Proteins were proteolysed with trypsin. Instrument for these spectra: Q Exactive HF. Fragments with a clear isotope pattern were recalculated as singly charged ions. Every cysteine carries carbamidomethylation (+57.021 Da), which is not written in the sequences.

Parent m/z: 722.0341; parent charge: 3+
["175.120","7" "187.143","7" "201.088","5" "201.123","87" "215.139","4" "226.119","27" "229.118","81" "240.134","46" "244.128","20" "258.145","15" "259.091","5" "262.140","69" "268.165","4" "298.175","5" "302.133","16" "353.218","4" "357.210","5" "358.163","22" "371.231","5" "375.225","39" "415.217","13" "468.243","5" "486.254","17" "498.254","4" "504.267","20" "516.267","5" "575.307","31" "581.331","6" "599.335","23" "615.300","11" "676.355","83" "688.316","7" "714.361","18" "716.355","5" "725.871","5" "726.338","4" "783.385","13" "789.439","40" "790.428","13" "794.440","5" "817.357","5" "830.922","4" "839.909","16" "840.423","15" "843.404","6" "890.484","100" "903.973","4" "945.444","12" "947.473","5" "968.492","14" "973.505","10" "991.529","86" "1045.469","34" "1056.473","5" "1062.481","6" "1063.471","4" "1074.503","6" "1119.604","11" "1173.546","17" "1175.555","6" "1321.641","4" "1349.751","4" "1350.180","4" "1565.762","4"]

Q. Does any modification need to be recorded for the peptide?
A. The answer is no.

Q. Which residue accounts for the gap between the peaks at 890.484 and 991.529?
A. The distance between the peaks is 101.045, which fits the residue mass of threonine (T), 101.048.

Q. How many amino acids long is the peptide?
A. 19 amino acid residues.

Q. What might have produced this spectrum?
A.
* VEEKLDESDKTTLTAEIDK: almost certain, 99%

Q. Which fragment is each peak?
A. 187.14 = internal-TL-CO, 201.09 = internal-AE, 201.12 = a2, 215.14 = internal-TL, 229.12 = b2, 240.13 = internal-EK-H2O, 244.13 = y2-H2O, 258.15 = internal-EK, 259.09 = internal-EE, 262.14 = y2, 302.13 = internal-TAE, 353.22 = internal-EKL-H2O, 357.21 = y3-H2O, 358.16 = b3, 371.23 = internal-EKL, 375.23 = y3, 415.22 = internal-LTAE, 468.24 = b4-H2O, 486.25 = b4, 504.27 = y4, 575.31 = y5, 581.33 = b5-H2O, 599.34 = b5, 676.36 = y6, 714.36 = b6, 716.36 = parent-NH3^3+, 725.87 = y13^2+, 783.39 = y14^2+, 789.44 = y7, 830.92 = b15^2+, 839.91 = y15^2+, 843.40 = b7, 890.48 = y8, 903.97 = y16^2+, 968.49 = y17^2+, 973.51 = y9-H2O, 991.53 = y9, 1045.47 = b9, 1119.60 = y10, 1173.55 = b10, 1565.76 = y14

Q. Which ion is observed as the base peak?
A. mz=890.484; ion=y8; description=the last 8 residues (TLTAEIDK), charge 1+

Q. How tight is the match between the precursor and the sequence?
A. Expected m/z 722.0338; deviation +0.5 ppm.

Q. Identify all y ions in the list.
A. y2, y3, y4, y5, y6, y7, y8, y9, y10, y13, y14, y15, y16 and y17.

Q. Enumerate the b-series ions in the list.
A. b2, b3, b4, b5, b6, b7, b9, b10 and b15.